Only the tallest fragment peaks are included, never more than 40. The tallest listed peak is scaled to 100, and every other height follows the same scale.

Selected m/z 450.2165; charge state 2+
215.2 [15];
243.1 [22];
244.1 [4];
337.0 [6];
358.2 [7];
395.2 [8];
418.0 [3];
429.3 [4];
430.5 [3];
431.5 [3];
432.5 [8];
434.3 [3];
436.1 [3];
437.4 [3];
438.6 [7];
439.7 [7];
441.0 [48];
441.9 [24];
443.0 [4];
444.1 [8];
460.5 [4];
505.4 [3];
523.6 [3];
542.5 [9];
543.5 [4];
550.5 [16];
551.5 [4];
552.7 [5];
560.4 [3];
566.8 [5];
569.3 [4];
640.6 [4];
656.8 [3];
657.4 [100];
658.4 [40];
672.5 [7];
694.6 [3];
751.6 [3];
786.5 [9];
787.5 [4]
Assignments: y3 = 395.2, y4 = 542.5, y5 = 657.4, y6 = 786.5, b2 = 243.1, b3 = 358.2, b4 = 505.4, a2 or y2-NH3 = 215.2, precursor-H2O 2+ = 441.0, y5 13C = 658.4, y6 13C = 787.5
Best match: LEDFYGR
Confidence in the match: 95%
Alternative assignments: n/a
Elemental formula: C41H58N10O13
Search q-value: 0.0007

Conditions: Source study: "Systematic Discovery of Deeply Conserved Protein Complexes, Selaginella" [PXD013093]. Organism: Selaginella moellendorffii. Sample details: run type: fraction series; material: green tissue; extract: native protein extract, size exclusion chromatography; fraction: SEC fraction 26. Proteins were cut into peptides with trypsin. The mass spectrometer was Orbitrap Fusion Lumos. MS2 resolution: low (0.5 m/z tolerance).